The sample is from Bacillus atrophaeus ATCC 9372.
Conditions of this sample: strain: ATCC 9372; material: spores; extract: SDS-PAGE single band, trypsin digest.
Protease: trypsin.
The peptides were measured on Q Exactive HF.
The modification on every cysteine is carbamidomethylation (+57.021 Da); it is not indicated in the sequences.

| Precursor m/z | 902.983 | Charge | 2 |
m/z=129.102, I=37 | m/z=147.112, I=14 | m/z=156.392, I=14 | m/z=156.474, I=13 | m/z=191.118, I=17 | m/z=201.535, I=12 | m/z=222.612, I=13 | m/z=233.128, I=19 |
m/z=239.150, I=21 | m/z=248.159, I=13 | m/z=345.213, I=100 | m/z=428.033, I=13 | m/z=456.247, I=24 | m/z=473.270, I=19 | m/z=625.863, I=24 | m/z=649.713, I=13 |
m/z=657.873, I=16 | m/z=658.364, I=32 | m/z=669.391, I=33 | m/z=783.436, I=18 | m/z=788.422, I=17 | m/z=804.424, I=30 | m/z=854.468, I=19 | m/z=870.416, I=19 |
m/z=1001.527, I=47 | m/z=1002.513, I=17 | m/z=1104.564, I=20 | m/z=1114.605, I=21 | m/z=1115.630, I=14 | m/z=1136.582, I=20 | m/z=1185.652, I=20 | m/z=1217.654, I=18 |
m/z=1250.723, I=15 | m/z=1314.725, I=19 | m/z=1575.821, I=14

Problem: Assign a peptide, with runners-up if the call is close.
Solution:
#1 AFTENKLFANPVQPTK - 99%

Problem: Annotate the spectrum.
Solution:
y3	345.213
y9	1001.527
y1-H2O	129.102
y6	669.391
b7	804.424
y4-NH3	456.247
y10	1114.605
b10	1136.582
y8	854.468
y4	473.270
y7	783.436
a2	191.118
y1	147.112
y2	248.159